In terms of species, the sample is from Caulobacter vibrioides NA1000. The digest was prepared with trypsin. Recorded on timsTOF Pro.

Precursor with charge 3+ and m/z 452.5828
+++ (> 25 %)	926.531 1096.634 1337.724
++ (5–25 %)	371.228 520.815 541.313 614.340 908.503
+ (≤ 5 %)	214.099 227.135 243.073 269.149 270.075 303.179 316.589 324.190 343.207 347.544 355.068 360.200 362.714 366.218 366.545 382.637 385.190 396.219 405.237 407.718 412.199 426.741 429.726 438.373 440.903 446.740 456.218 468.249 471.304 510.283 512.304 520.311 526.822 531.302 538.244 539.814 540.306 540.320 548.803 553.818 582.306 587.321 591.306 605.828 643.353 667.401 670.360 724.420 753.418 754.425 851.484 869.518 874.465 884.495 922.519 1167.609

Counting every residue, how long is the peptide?
It contains 13 residues.

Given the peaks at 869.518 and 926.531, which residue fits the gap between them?
Between the peaks lies a gap of 57.013, matching glycine (G), for which the residue mass is 57.021.

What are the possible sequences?
#1 QMGLGQGGRKPAR (confidence 99%)

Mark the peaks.
343.207 = y3, 471.304 = y4, 371.228 = y7++, 869.518 = y8, 926.531 = y9, 520.311 = y10++, 1096.634 = y11, 366.218 = y11+++, 614.340 = y12++, 591.306 = b12++, 667.401 = y6-NH3, 724.420 = y7-NH3, 362.714 = y7-NH3++, 426.741 = y8-NH3++, 540.306 = y11-NH3++, 605.828 = y12-NH3++, 412.199 = b4-H2O, 582.306 = b12-H2O++